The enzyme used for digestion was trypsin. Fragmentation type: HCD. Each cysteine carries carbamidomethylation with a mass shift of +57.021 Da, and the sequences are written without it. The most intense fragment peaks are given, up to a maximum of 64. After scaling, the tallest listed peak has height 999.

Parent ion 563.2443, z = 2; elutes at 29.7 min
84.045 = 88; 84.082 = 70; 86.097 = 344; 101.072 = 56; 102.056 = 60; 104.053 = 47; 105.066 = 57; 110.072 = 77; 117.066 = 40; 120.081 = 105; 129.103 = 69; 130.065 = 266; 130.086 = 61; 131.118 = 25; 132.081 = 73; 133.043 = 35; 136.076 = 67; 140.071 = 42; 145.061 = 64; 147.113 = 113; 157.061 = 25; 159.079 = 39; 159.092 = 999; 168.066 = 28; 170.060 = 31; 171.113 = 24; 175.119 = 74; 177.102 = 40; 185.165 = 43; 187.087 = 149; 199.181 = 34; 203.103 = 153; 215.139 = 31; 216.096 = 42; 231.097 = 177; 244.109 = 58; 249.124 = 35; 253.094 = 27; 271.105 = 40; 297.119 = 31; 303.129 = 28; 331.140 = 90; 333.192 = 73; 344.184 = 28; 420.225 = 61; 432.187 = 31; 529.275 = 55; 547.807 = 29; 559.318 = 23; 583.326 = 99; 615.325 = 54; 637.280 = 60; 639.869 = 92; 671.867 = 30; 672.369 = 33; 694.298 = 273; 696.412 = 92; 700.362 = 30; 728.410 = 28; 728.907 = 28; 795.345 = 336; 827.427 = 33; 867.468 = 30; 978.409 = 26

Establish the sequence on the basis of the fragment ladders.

The precursor at m/z 563.2443 with charge 2+ has a neutral mass of 1124.474 Da.

y fragments, read from the C-terminus, starting with one water and one proton (19.018):
y1 147.113: +128.095 = K
y2 333.192: +186.079 = W
y3 420.225: +87.033 = S
y5 637.280: +217.055 = a gap that could be C(+57.02) + G
y6 694.298: +57.018 = G
y7 795.345: +101.047 = T
Taking the last y ion from MH+ leaves 330.14 = an unread stretch

Series: b; read from: N-terminus; start: a proton (1.007):
b2 145.061: +144.054 = a gap that could be G + S
b3 331.140: +186.079 = W
b4 432.187: +101.047 = T

These steps get as far as [144.054 Da]WTG[217.055 Da]SWK, leaving the gaps open.

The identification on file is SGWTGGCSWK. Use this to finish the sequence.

The gap of 144.054 is SG, calculated 144.053.
The gap of 217.055 is GC(cam), calculated 217.052.
Peptide mass: 1124.471 Da (calculated).

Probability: 99%
Fragment assignments:
147.113 y1 +K
333.192 y2 +W
420.225 y3 +S
637.280 y5 +GC
694.298 y6 +G
795.345 y7 +T
145.061 b2 +SG
331.140 b3 +W
432.187 b4 +T
129.103 y1-H2O
130.086 y1-NH3
117.066 a2
216.096 internal TGG
84.082 K-NH3 immonium
133.043 C(cam) immonium
159.092 W immonium